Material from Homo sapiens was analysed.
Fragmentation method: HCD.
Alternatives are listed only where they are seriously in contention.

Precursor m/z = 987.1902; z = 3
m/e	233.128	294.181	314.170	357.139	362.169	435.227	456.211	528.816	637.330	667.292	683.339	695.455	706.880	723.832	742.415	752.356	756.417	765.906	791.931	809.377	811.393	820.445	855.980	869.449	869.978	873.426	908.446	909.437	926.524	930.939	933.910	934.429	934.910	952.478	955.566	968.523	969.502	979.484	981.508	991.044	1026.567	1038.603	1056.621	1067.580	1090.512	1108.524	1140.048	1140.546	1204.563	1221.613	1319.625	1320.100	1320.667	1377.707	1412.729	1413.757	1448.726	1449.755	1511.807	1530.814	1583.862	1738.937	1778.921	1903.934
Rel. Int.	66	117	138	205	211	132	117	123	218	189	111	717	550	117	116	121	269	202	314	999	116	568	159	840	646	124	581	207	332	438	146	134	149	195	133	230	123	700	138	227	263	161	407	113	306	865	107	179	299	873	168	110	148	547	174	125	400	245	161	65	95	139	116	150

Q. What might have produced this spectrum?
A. SRKPLLPYTPGSDVAGVIEAVGDNASAFK
Chance of being right: 99%
Other contenders: none in contention

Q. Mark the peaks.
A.
m/z 809.38: y8
m/z 1221.61: y12
m/z 1108.52: y11
m/z 695.46: b6
m/z 979.48: y10
m/z 869.98: b17++
m/z 908.45: y9
m/z 820.45: b16++
m/z 706.88: b13++
m/z 1377.71: y14
m/z 1056.62: b9
m/z 1448.73: y15
m/z 926.52: b18++
m/z 791.93: b15++
m/z 1090.51: y11-H2O
m/z 1204.56: y12-NH3
m/z 756.42: b14++
m/z 1026.57: b20++
m/z 991.04: b19++
m/z 637.33: y6
m/z 362.17: int. PYT
m/z 357.14: int. PGSD
m/z 765.91: y16-NH3++
m/z 952.48: y20++
m/z 1412.73: b13
m/z 1511.81: b14
m/z 1038.60: b9-H2O
m/z 1903.93: y20
m/z 1320.67: y13
m/z 1738.94: b17
m/z 314.17: int. IEA
m/z 981.51: precursor-NH3+++
m/z 955.57: b8
m/z 435.23: y4-NH3
m/z 528.82: b9++
m/z 752.36: y7
m/z 294.18: y2
m/z 456.21: int. PGSDV
m/z 1067.58: b21-NH3++

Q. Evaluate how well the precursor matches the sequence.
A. The expected m/z is 987.1890, making the error +1.2 ppm.

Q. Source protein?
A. Quinone oxidoreductase (CRYZ, Q08257), residues 60 to 88.

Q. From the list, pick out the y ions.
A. y2, y6, y7, y8, y9, y10, y11, y12, y13, y14, y15 and y20.

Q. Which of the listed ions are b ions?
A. b6, b8, b9, b13, b14, b15, b16, b17, b18, b19 and b20.